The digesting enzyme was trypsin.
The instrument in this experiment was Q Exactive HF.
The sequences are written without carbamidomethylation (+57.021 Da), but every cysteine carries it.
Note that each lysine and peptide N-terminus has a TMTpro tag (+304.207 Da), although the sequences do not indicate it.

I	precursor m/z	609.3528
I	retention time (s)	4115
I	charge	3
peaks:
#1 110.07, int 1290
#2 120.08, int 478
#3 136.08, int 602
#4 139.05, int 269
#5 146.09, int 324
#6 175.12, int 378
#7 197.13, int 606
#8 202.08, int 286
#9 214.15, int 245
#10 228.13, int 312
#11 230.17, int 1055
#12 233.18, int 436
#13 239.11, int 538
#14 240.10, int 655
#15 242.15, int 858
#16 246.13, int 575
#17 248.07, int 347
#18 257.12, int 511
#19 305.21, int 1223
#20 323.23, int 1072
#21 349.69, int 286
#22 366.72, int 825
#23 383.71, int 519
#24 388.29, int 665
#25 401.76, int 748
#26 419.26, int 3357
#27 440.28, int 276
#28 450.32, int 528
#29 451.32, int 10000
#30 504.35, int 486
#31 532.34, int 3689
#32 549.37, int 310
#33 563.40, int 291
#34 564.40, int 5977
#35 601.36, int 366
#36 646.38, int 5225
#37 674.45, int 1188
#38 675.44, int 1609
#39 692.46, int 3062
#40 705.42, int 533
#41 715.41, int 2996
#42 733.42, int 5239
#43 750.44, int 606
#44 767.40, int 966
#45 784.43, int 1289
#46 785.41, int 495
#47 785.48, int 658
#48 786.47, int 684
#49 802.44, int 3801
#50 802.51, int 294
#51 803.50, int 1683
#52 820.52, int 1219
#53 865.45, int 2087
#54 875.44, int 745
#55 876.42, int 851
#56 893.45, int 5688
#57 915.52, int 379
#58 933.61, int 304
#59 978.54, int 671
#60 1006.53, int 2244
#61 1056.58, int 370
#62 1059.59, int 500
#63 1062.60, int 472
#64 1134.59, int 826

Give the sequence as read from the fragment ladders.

Precursor m/z 609.3528, charge 3+, neutral mass 1825.037 Da.

Take water plus a proton (19.018) as the start and read the y series from the C-terminus:
y1 451.32: +432.30 = K(+304.21)
y2 564.40: +113.08 = L/I
y3 692.46: +128.06 = Q
y4 820.52: +128.06 = Q
y5 933.61: +113.09 = L/I
Last y -> MH+ (whole peptide): 892.43 = a stretch of undetermined residues

b series, N-terminal end first, starting from the mass of a proton (1.007):
b1 419.26: +418.25 = N with the terminal +304.21
b2 532.34: +113.08 = L/I
b3 646.38: +114.04 = N
b4 733.42: +87.04 = S
b5 893.45: +160.03 = C(+57.02)
b6 1006.53: +113.08 = L/I
b7 1134.59: +128.06 = Q
Remainder from the last b ion to MH+ minus water: 673.44 = a stretch of undetermined residues

Matched to NLNSCLQQLK, 1825.038 Da calc. Note that the steps do not separate L from I.

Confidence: 99%
Identified fragments: 451.32 (y1), 564.40 (y2), 692.46 (y3), 820.52 (y4), 933.61 (y5), 419.26 (b1), 532.34 (b2), 646.38 (b3), 733.42 (b4), 893.45 (b5), 1006.53 (b6), 1134.59 (b7), 674.45 (y3-H2O), 675.44 (y3-NH3), 802.51 (y4-H2O), 803.50 (y4-NH3), 715.41 (b4-H2O), 875.44 (b5-H2O), 876.42 (b5-NH3), 504.35 (a2), 705.42 (a4), 865.45 (a5), 978.54 (a6), 202.08 (NS internal), 214.15 (LQ-CO internal), 228.13 (LN internal), 242.15 (LQ internal), 248.07 (SC internal), 257.12 (QQ internal), 305.21 (tag ion)